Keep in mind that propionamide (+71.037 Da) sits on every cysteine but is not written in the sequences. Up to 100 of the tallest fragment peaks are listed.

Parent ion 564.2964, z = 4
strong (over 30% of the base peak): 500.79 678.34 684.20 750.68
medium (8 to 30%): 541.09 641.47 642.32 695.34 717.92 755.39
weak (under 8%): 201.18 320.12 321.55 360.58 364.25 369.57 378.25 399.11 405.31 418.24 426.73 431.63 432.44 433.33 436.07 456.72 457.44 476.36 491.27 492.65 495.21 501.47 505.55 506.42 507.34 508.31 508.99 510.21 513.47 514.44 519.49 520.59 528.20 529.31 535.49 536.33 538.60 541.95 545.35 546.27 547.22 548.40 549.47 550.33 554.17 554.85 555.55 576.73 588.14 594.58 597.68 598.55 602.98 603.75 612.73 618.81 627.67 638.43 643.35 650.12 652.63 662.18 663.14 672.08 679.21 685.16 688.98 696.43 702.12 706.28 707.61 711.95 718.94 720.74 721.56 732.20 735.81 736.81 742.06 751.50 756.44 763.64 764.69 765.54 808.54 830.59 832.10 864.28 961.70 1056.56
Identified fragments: y(10)^2 (652.63); y(11)^2 +V (702.12); y(12)^2 +P (750.68); y(12)^3 (500.79); b(4) (399.11); b(5) +E (528.20); b(6) +N (642.32); b(7) +L (755.39); b(9)^2 +PV (476.36); b(5)-H2O (510.21); b(6) iso1 (643.35); b(7) iso1 (756.44)
Likeliest peptide: HSSSENLPVYLDLHNFILR (near certain)
PTMs: none | Calculated mass: 2253.1542 Da | Mass error: +1.0 ppm | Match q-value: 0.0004 | Observed mass: 2253.156 Da | Order not fixed by the main ion series: H1-S4, Y10-R19

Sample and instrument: Conditions of this sample: run type: fraction series; organism: Methanosaeta and Candidatus Velamenicoccus archaeovorus (enrichment culture); material: cells; medium: methanogenic medium with limonene as carbon source; extract: 10 000 S pellet (10kS cells); fraction: gel slice 04. Peptides were produced with trypsin as the protease. Fragmentation by CID; spectra measured on LTQ Orbitrap Velos. Fragments were measured at unit resolution, so match them within 0.5 m/z.